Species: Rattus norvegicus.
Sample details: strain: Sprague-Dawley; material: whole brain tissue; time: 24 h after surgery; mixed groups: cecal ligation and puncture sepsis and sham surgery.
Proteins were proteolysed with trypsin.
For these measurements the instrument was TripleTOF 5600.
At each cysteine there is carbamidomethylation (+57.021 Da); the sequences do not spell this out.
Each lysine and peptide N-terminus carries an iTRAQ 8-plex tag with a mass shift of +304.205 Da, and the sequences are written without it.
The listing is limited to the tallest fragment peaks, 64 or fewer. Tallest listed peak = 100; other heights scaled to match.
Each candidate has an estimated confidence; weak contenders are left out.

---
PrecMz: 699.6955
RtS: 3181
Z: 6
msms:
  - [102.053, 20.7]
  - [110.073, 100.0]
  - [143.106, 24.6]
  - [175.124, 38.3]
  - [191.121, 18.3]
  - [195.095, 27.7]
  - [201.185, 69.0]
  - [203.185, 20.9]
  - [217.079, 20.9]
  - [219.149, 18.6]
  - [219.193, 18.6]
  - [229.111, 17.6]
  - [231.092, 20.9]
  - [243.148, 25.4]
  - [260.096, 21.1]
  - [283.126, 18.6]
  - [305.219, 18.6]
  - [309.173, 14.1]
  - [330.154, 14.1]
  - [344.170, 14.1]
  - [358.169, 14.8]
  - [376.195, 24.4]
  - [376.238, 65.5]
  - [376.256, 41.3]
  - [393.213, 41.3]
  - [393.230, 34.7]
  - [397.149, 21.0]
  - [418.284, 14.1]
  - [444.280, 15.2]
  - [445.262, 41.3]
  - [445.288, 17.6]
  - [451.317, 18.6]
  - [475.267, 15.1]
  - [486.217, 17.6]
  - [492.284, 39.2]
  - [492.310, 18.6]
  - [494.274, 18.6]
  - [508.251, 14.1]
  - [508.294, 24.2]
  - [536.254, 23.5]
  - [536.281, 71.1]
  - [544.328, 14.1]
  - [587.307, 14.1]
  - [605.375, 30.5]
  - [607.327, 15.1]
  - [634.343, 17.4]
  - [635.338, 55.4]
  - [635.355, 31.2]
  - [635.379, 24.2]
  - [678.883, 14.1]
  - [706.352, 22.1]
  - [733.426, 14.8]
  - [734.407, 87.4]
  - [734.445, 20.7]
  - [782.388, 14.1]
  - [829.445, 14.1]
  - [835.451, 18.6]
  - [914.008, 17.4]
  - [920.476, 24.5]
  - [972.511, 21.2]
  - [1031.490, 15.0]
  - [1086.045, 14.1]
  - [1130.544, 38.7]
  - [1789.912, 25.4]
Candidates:
  ACVVHGSDLKDMTSEQLDEILRDHTEIVFAR 90%
Chemical formula: C166[13C]14H294N50[15N]2O58S2
Error: -5.1 ppm
Share of listed intensity explained: 39%
Cleavages seen: 13 of 30
Protein match: Sodium/potassium-transporting ATPase subunit alpha-2 (Atp1a2, P06686)
Precursor neutral mass: 4192.129 Da
Ions assigned: Imm-E = 102.053 | Imm-H = 110.073 | y3-NH3 = 376.195 | b1 = 376.256 | y3 = 393.230 | y4-NH3 = 475.267 | int EQLD = 486.217 | y4 = 492.284 | a2 = 508.294 | b2 = 536.281 | y5 = 605.375 | b3 = 635.355 | y11 2+ = 678.883 | b4 = 734.407 | y7 = 835.451 | y15 2+ = 914.008 | y8 = 972.511 | y18 2+ = 1086.045 | b8 = 1130.544